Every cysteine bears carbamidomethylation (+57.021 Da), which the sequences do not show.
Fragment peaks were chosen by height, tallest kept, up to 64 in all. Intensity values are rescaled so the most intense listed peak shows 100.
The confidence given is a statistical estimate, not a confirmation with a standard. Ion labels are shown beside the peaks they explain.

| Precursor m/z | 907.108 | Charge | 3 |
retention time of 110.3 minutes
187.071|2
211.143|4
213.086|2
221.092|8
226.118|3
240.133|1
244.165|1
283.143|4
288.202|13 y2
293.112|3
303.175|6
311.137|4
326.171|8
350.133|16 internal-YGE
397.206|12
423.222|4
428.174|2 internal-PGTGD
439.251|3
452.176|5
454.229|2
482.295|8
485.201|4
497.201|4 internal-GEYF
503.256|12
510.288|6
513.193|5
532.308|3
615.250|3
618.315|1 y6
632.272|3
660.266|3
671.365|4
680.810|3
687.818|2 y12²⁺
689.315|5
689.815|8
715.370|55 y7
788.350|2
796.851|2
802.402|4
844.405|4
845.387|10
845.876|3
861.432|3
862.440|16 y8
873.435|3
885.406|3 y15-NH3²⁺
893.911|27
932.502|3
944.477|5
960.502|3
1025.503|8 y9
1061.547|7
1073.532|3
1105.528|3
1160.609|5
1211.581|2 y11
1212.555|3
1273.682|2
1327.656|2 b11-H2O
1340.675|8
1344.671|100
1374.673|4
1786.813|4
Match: [Carbamyl]-TDRVMTVSFHKYGEYFPGTGDLR (prob. 90%)
Molecular formula: C121H179N33O37S
Calculated monoisotopic mass: 2718.2860 Da
Matched intensity: 26%
Residues whose order the peaks leave open: T1-K11, G13-E14, G18-D21, L22-R23

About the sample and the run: The sample originates from Homo sapiens. Recorded for this sample: material: colon mucosa biopsy; clinical group: rheumatoid arthritis, gastrointestinal healthy; method: label-free LC-MS/MS, Q Exactive Plus, positive DDA. Acquired with HCD fragmentation.